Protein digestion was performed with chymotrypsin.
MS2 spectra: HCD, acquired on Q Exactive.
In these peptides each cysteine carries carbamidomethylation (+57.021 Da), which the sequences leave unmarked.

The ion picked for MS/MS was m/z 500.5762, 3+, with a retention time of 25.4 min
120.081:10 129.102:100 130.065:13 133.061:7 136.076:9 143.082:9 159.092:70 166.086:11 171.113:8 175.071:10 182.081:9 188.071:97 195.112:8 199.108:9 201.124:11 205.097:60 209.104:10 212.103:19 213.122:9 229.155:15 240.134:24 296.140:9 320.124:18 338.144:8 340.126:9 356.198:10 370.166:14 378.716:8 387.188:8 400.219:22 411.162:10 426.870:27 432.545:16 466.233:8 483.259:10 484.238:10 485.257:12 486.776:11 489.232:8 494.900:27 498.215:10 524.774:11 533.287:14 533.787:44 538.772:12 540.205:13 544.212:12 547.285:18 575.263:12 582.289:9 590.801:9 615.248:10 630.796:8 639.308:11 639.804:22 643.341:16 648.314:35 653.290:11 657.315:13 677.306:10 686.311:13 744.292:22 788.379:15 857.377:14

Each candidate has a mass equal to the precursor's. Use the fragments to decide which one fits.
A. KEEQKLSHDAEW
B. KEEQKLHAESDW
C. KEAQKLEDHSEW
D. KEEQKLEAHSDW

Answer: D
The matched b and y ions number 8 for A, 11 for B, 3 for C and 13 for D.

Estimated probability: 99%
Peak assignments:
205.097	y1 +W
320.124	y2 +D
544.212	y4 +HS
615.248	y5 +A
744.292	y6 +E
857.377	y7 +L
686.311	y11++
387.188	b3 +KEE
643.341	b5 +QK
378.716	b6++ +L
547.285	b9++ +EAH
590.801	b10++ +S
648.314	b11++ +D
484.238	y8-H2O++
677.306	y11-H2O++
240.134	b2-H2O
498.215	b4-NH3
538.772	b9-NH3++
582.289	b10-NH3++
639.308	b11-H2O++
639.804	b11-NH3++
494.900	prec-NH3+++
209.104	AH internal
338.144	EAH internal
340.126	HSD internal
411.162	AHSD internal
159.092	imm W